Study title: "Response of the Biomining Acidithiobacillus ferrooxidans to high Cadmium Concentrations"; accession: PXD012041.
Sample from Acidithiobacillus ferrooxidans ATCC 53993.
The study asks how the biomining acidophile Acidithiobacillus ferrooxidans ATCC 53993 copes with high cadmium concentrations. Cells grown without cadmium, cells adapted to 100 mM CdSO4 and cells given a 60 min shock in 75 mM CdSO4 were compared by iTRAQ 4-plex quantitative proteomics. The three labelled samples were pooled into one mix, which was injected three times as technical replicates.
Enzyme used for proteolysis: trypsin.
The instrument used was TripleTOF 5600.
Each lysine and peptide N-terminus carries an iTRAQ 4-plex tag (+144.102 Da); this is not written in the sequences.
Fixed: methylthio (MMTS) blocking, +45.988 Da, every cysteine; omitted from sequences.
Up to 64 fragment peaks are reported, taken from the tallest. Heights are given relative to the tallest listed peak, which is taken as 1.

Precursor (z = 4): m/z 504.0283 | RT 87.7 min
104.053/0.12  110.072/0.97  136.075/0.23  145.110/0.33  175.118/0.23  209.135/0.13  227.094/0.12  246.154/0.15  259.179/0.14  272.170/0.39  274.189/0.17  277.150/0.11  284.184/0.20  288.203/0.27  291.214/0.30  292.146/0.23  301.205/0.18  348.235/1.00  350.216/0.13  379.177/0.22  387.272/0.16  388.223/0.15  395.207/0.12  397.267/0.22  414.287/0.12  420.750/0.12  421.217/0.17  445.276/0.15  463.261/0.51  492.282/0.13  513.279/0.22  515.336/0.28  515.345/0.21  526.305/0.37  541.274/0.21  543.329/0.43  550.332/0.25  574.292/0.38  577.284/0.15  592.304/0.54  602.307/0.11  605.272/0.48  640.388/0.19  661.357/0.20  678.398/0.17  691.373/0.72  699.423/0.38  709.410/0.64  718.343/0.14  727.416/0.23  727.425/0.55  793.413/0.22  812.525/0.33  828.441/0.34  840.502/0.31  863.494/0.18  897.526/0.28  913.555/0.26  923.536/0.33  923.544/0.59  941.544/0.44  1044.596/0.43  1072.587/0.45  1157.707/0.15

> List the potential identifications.
RIEPSLTMLHVEDGK
Conf.: 99%

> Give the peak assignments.
291.21 y1, 348.24 y2, 463.26 y3, 592.30 y4, 691.37 y5, 828.44 y6, 301.21 b1, 414.29 b2, 543.33 b3, 272.17 b3^2, 640.39 b4, 727.43 b5, 840.50 b6, 420.75 b6^2, 941.54 b7, 1072.59 b8, 274.19 y1-17, 574.29 y4-18, 397.27 b2-17, 526.31 b3-17, 709.41 b5-18, 923.54 b7-18, 515.35 a3, 699.42 a5, 913.56 a7, 1044.60 a8, 350.22 internal-LHV, 104.05 imm(M), 110.07 imm(H), 145.11 whole tag

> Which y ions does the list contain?
y1, y2, y3, y4, y5 and y6.

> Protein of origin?
Malonyl CoA-acyl carrier protein transacylase (fabD, A0A2W1KDI2), residues 288 to 302.

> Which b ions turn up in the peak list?
b1, b2, b3, b4, b5, b6, b7 and b8.

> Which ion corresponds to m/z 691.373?
m/z 691.373, ion y5, the last 5 residues (VEDGK), charge 1+.